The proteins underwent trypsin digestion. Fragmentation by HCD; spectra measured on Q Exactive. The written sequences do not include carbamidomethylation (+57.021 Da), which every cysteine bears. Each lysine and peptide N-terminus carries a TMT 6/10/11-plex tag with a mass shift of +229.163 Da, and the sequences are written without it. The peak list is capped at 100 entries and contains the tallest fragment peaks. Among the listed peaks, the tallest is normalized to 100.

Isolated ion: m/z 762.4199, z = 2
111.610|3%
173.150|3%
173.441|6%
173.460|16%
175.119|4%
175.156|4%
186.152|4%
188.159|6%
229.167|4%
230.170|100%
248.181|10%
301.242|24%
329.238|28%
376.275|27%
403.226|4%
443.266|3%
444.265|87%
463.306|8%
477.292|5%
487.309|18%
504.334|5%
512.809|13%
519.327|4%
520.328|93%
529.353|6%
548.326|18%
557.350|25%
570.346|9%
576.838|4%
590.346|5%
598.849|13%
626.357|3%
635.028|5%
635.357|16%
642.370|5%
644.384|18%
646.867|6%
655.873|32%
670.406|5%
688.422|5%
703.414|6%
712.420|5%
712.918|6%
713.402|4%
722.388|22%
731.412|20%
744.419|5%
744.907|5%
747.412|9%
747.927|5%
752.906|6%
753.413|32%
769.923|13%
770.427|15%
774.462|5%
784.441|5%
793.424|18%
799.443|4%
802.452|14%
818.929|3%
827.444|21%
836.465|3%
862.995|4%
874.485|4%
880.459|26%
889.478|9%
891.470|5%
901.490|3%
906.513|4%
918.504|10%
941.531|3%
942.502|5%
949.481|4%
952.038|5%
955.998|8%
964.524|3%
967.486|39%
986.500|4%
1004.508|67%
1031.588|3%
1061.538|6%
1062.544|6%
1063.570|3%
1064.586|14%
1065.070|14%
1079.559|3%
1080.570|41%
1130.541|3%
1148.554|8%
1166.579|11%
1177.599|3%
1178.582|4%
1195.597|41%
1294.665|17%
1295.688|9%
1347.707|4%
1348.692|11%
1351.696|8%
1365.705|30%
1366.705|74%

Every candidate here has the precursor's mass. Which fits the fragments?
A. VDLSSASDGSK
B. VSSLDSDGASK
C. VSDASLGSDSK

A, which is VDLSSASDGSK.

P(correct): 99%
Assigned peaks:
- 230.170: whole tag
- 301.242: a1
- 329.238: b1
- 376.275: y1
- 444.265: b2
- 463.306: y2
- 520.328: y3
- 529.353: a3
- 557.350: b3
- 635.357: y4
- 644.384: b4
- 703.414: a5
- 713.402: b5-H2O
- 722.388: y5
- 731.412: b5
- 753.413: precursor-H2O++
- 784.441: b6-H2O
- 793.424: y6
- 802.452: b6
- 880.459: y7
- 889.478: b7
- 949.481: y8-H2O
- 967.486: y8
- 986.500: b8-H2O
- 1004.508: b8
- 1061.538: b9
- 1062.544: b9 iso1
- 1080.570: y9
- 1130.541: b10-H2O
- 1148.554: b10
- 1177.599: y10-H2O
- 1178.582: y10-NH3
- 1195.597: y10